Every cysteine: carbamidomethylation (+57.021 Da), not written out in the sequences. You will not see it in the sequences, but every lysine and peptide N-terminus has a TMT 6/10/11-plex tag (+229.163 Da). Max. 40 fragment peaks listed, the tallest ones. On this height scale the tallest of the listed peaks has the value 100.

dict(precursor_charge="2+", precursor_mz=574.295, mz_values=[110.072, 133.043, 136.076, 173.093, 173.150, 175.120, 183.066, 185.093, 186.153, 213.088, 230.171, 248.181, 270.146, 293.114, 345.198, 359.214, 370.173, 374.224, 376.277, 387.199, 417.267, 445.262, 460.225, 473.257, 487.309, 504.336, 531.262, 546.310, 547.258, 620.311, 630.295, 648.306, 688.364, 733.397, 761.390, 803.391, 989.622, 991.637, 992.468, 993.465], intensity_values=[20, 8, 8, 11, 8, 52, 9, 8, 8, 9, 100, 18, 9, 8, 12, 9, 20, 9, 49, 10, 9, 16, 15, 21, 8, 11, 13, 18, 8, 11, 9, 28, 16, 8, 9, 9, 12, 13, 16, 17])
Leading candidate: N[Deamidated]DSTIPDR
Match confidence: 99%
Modifications: deamidation on N1 | Matched intensity: 47%
Matched peaks:
m/z 175.120: y1
m/z 387.199: y3
m/z 688.364: y6
m/z 803.391: y7
m/z 345.198: b1
m/z 460.225: b2
m/z 547.258: b3
m/z 648.306: b4
m/z 761.390: b5
m/z 370.173: y3-NH3
m/z 630.295: b4-H2O
m/z 620.311: a4
m/z 733.397: a5
m/z 230.171: whole tag

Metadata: Sample organism: Mus musculus. Experimental condition: strain: C57BL/6J; material: pancreatic islets.